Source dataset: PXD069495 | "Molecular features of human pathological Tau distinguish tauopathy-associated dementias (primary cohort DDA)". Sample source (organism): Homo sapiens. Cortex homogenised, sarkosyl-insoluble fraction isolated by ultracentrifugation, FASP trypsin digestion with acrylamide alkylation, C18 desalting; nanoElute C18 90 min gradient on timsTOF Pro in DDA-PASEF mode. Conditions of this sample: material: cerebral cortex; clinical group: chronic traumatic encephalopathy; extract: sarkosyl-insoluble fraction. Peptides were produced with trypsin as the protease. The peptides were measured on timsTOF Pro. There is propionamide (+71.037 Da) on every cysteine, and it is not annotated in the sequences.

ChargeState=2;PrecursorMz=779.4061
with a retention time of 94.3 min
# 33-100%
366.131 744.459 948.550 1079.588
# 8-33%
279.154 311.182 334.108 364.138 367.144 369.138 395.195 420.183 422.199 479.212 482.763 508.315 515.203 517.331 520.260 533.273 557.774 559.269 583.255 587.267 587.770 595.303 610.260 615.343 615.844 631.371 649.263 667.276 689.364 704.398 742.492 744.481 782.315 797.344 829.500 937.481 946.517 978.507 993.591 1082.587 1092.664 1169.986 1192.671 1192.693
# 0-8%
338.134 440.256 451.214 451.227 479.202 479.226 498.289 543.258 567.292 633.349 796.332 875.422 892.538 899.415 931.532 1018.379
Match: SDYLMGFINSGILK
Assignment confidence: 0.99
Not ruled out: nothing close
Molecular formula: C71H112N16O21S; Error: +4.4 ppm; Matched intensity: 45%; Bonds covered: 7 of 13; Protein match: Lymphocyte antigen 6H (LY6H, O94772); Protein positions: 86-99; Observed mass: 1556.798 Da; Order not fixed by the main ion series: S1-Y3, S10-K14
Annotation:
948.55	y(9)
1079.59	y(10)
366.13	b(3)
744.46	y(7)
610.26	b(5)
479.21	b(4)
631.37	y(6)
667.28	b(6)
1192.67	y(11)
517.33	y(5)
649.26	b(6)-18
931.53	y(9)-17
796.33	b(7)-18
338.13	a(3)
451.21	a(4)